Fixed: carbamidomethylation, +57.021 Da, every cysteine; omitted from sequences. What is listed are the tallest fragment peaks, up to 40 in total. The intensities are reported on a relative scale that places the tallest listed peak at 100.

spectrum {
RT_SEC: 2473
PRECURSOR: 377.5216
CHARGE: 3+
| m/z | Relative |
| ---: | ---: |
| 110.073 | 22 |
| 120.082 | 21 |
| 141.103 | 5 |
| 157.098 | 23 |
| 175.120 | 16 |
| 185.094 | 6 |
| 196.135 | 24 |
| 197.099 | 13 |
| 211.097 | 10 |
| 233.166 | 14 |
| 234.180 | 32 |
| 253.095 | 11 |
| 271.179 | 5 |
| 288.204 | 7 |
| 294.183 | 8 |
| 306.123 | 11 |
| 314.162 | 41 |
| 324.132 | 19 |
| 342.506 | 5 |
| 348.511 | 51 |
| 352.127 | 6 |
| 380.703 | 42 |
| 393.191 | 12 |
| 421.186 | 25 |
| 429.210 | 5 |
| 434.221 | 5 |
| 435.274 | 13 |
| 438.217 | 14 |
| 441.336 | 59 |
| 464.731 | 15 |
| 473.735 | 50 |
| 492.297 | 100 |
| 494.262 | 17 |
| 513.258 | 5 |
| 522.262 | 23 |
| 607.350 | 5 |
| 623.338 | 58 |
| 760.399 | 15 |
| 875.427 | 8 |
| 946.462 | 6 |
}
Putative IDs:
1) SPADHMGFLR - almost certain, 99%
Formula: C49H75N15O14S
Calculated mass: 1129.5339 Da
Share of listed intensity explained: 68%
Taxon: Homo sapiens
Peak assignments: 492.297 -> y4, 623.338 -> y5, 348.511 -> y9(3+), 473.735 -> y8(2+), 380.703 -> y6(2+), 421.186 -> PADH internal, 157.098 -> a2, 522.262 -> y9(2+), 110.073 -> Imm-H, 120.082 -> Imm-F, 324.132 -> ADH internal, 175.120 -> y1, 464.731 -> y8-18(2+), 760.399 -> y6, 438.217 -> y7(2+), 435.274 -> y3, 253.095 -> DH internal, 875.427 -> y7, 288.204 -> y2, 185.094 -> b2, 946.462 -> y8, 513.258 -> y9-18(2+), 429.210 -> y7-18(2+), 271.179 -> y2-17

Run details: In terms of species, the sample is from Homo sapiens. Fragmentation by HCD.